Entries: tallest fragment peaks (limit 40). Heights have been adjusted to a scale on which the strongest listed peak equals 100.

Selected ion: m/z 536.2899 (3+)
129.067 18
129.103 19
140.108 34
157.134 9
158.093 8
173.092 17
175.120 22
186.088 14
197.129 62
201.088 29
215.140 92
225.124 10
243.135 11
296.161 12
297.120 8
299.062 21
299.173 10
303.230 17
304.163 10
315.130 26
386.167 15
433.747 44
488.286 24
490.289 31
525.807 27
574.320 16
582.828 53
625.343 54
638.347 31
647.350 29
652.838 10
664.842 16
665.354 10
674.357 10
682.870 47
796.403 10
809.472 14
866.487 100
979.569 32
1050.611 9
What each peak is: 175.120 y1, 304.163 y2, 488.286 y3, 625.343 y4, 809.472 y5, 866.487 y6, 433.747 y6^2+, 979.569 y7, 490.289 y7^2+, 1050.611 y8, 525.807 y8^2+, 582.828 y9^2+, 647.350 y10^2+, 682.870 y11^2+, 243.135 b2, 158.093 y1-NH3, 574.320 y9-NH3^2+, 638.347 y10-H2O^2+, 674.357 y11-NH3^2+, 225.124 b2-H2O, 296.161 b3-H2O, 215.140 a2, 173.092 int(AE-CO), 186.088 int(NA), 201.088 int(AE), 297.120 int(AEN-H2O), 299.173 int(NAL), 315.130 int(AEN), 386.167 int(AENA)
Peptide call: EIAENALGK(prop)HK(prop)ER
Confidence: 0.90
Modified residues: propionylation on K9 and propionylation on K11 | Chemical formula: C69H115N21O23 | Precursor mass error: +0.2 ppm | Matched intensity: 78% | Measured neutral mass: 1605.848 Da | Order not fixed by the main ion series: E1-I2

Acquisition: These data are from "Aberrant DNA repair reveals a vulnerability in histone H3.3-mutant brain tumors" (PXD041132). Organism(s): Homo sapiens. Experimental condition: strain: U2OS; material: cells (histone gel bands from total extract). Proteins were cut into peptides with trypsin. Acquisition details: instrument Q Exactive HF, fragmentation HCD.